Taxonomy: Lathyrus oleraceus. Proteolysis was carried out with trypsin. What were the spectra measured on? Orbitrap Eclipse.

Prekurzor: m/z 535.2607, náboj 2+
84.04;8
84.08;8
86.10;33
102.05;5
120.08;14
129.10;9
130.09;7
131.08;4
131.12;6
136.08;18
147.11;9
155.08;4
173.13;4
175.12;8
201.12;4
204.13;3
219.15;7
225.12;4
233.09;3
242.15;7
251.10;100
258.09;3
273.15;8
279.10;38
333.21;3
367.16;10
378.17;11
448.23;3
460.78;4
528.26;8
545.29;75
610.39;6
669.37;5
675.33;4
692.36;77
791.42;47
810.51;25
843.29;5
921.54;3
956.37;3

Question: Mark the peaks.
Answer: 86.10 = imm(L/I) | 120.08 = imm(F) | 136.08 = imm(Y) | 175.12 = y1 | 251.10 = a2 | 258.09 = internal PC[+57.0215] | 273.15 = y4 2+ | 279.10 = b2 | 378.17 = b3 | 448.23 = y3 | 528.26 = y4-NH3 | 545.29 = y4 | 675.33 = y5-NH3 | 692.36 = y5 | 791.42 = y6

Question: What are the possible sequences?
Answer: DYVFPC[+57.0215]LR (prob. 99%)

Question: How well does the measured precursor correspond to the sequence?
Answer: The computed m/z is 535.2604; the error is therefore +0.6 ppm.